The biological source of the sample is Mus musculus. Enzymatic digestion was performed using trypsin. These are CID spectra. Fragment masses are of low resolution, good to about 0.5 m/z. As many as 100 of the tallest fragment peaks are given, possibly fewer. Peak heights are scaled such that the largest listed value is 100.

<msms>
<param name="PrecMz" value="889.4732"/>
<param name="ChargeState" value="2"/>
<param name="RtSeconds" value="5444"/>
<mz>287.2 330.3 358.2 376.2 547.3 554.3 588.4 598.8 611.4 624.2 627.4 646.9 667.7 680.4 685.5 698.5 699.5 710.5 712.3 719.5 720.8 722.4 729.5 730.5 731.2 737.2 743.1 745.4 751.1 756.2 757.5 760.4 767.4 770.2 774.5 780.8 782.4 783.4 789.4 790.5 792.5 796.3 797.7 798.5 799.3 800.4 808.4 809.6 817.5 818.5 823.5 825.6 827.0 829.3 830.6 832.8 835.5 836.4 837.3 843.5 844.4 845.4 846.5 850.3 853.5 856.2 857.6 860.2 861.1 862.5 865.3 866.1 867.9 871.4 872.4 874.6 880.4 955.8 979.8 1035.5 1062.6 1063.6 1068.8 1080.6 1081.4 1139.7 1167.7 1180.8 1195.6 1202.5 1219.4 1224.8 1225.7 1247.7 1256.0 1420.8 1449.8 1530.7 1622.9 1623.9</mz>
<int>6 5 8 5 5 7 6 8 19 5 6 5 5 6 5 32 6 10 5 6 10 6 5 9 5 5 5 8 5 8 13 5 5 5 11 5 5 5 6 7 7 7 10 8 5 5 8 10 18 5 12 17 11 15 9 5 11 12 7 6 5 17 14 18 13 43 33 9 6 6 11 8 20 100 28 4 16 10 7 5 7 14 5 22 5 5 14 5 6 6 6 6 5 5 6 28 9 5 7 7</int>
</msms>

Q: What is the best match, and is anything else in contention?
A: {"(+229.16)-GAPQDQELVGPGAPGR": "high, 99%"}

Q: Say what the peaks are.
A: 287.2 -> b1, 330.3 -> a2, 358.2 -> b2, 554.3 -> y6, 611.4 -> y7, 680.4 -> b5-H2O, 698.5 -> b5, 699.5 -> b5 isotope, 710.5 -> y8, 808.4 -> b6-H2O, 809.6 -> b6-NH3, 823.5 -> y9, 880.4 -> precursor-H2O^2, 1062.6 -> y11-H2O, 1063.6 -> y11-NH3, 1068.8 -> b8, 1080.6 -> y11, 1139.7 -> a9, 1167.7 -> b9, 1195.6 -> y12, 1224.8 -> b10, 1225.7 -> b10 isotope, 1420.8 -> y14, 1449.8 -> b13

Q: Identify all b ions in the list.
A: b1, b2, b5, b8, b9, b10 and b13.

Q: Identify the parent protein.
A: Motile sperm domain-containing protein 3 (Mospd3, Q8BGG6), residues 4 to 19.

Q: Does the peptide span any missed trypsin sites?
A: No, none.

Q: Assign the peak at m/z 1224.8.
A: m/z 1224.8 corresponds to b10, i.e. the first 10 residues (GAPQDQELVG), charge 1+.